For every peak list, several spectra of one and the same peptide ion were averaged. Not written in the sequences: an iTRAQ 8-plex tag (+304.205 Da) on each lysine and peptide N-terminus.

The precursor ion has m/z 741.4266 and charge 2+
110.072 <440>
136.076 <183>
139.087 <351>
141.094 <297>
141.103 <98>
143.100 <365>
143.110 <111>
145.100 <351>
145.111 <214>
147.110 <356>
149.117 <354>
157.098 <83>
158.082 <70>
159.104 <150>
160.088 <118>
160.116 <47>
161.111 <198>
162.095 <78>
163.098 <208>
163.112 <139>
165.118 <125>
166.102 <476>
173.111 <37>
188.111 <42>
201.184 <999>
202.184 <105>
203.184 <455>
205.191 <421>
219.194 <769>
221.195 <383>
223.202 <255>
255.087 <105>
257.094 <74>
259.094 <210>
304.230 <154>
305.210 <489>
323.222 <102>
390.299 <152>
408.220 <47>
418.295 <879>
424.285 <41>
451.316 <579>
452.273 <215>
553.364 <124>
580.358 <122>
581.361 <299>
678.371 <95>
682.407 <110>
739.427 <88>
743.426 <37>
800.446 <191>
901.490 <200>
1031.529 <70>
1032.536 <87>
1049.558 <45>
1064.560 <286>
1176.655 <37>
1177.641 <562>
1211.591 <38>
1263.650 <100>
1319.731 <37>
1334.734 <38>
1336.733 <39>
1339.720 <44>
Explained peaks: 136.076 (imm. Y), 305.210 (tag ion), 390.299 (a_1), 418.295 (b_1), 451.316 (y_1), 553.364 (a_2), 580.358 (y_2), 581.361 (b_2), 682.407 (b_3), 739.427 (b_4), 743.426 (y_3), 800.446 (y_4), 901.490 (y_5), 1031.529 (b_6), 1032.536 (b_6 isotope), 1064.560 (y_6)
Interpretation: LYTGYEK
Confidence: 99%
Elemental formula: C55[13C]14H108N14[15N]2O19; Bond coverage: 6 of 6; Protein: Citrate synthase (gltA, P0ABH7); Species: Escherichia coli; Residues the ladder does not order: none

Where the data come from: The biological material was derived from Escherichia coli. Fragmentation = HCD.